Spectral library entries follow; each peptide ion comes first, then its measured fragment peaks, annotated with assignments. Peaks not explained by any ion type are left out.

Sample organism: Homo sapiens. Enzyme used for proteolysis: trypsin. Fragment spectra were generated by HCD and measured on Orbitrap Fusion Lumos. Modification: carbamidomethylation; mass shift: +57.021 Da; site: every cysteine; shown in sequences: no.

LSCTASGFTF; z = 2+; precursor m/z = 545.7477
<peaks>
120.0806 <80> immonium F
133.0428 <7> immonium C(cam)
166.0860 <100> y1
173.1282 <13> a2
201.1230 <17> b2
248.0694 <5> internal SC
249.1234 <18> y2-H2O
262.0849 <5> internal CT
267.1337 <83> y2
292.1289 <5> internal SGF
306.1446 <7> internal GFT
343.1432 <8> b3-H2O
361.1520 <4> b3
393.1772 <8> internal SGFT
396.1922 <7> y3-H2O
453.2129 <11> y4-H2O
462.2010 <7> b4
515.2277 <7> b5-H2O
533.2390 <12> b5
536.7422 <40> p-H2O^2
540.2458 <6> y5-H2O
558.2549 <11> y5
602.2588 <7> b6-H2O
611.2798 <4> y6-H2O
620.2718 <7> b6
659.2817 <5> b7-H2O
677.2933 <7> b7
712.3331 <8> y7-H2O
796.3604 <5> a8
806.3483 <17> b8-H2O
824.3597 <21> b8
872.3616 <6> y8-H2O
907.3971 <23> b9-H2O
925.4064 <15> b9
</peaks>
How sure: very high, 99%